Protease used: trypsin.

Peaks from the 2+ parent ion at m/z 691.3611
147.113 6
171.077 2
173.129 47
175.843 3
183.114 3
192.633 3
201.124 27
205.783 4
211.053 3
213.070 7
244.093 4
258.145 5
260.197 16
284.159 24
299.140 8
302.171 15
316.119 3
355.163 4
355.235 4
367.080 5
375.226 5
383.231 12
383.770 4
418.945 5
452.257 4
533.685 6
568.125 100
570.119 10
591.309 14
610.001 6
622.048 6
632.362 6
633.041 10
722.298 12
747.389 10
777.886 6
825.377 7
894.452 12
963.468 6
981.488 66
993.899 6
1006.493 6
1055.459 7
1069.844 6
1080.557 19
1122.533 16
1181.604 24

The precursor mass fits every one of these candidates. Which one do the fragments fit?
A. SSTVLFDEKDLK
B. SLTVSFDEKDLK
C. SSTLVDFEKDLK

B, peptide SLTVSFDEKDLK. Matched b and y ions per candidate: 7 for A, 13 for B and 6 for C.

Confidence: 99%
Assigned peaks:
147.11	y1
173.13	a2
183.11	b2-H2O
201.12	b2
258.15	internal EK
260.20	y2
284.16	b3-H2O
302.17	b3
375.23	y3
383.23	b4-H2O
591.31	y10++
632.36	y5
747.39	y6
894.45	y7
981.49	y8
1080.56	y9
1122.53	b10
1181.60	y10